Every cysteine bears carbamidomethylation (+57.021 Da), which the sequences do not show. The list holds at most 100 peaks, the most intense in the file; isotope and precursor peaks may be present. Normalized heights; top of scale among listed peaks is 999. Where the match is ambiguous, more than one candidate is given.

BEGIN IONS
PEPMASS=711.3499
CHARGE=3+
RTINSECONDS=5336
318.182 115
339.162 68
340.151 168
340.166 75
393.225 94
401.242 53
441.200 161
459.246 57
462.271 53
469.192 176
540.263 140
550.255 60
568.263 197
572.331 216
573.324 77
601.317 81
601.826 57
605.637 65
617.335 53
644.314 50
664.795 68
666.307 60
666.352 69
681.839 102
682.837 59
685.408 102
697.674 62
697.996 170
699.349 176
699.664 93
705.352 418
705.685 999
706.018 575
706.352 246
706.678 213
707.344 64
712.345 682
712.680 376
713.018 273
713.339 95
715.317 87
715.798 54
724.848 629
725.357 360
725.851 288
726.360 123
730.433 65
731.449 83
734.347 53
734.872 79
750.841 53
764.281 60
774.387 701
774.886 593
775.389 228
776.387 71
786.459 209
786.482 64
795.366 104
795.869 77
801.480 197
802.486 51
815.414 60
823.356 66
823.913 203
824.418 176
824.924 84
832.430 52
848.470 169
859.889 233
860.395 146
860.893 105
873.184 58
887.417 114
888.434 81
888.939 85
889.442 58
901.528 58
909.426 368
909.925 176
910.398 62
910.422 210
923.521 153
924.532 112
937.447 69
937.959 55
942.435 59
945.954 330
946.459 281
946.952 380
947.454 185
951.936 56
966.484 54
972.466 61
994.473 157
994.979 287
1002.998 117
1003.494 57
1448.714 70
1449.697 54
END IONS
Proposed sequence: QIDEVVSCMFHTILFHR [99%]
Monoisotopic mass: 2131.0343 Da; Error: -3.0 ppm; Matched intensity: 51%; Bonds covered: 11 of 16; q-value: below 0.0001; Stretches of unproven order: Q1-I2, S7-C8, M9-F10, F15-R17
Ions assigned: 339.16 is b3-H2O | 340.15 is b3-NH3 | 459.25 is y3 | 462.27 is y7^2+ | 469.19 is b4-NH3 | 568.26 is b5-NH3 | 572.33 is y4 | 601.32 is y9^2+ | 664.80 is b11-H2O^2+ | 666.35 is b6-H2O | 685.41 is y5 | 705.35 is parent-H2O^3+ | 705.69 is parent-NH3^3+ | 706.02 is parent-NH3^3+ isotope | 706.35 is parent-NH3^3+ 2nd isotope | 715.32 is b12-H2O^2+ | 715.80 is b12-NH3^2+ | 724.85 is y11^2+ | 774.39 is y12^2+ | 774.89 is y12^2+ isotope | 775.39 is y12^2+ 2nd isotope | 786.46 is y6 | 815.41 is y13-NH3^2+ | 823.91 is y13^2+ | 824.42 is y13^2+ isotope | 824.92 is y13^2+ 2nd isotope | 888.43 is y14^2+ | 888.94 is y14^2+ isotope | 889.44 is y14^2+ 2nd isotope | 923.52 is y7 | 937.45 is y15-NH3^2+ | 945.95 is y15^2+ | 946.46 is y15^2+ isotope | 946.95 is y15^2+ 2nd isotope | 947.45 is y15^2+ 3rd isotope | 1448.71 is y11

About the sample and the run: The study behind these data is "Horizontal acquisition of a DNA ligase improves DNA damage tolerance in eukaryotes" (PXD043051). Biological source: Adineta vaga. Recorded for this sample: material: whole animal soluble protein extract. The enzyme used for digestion was trypsin. Acquisition was done on timsTOF Pro.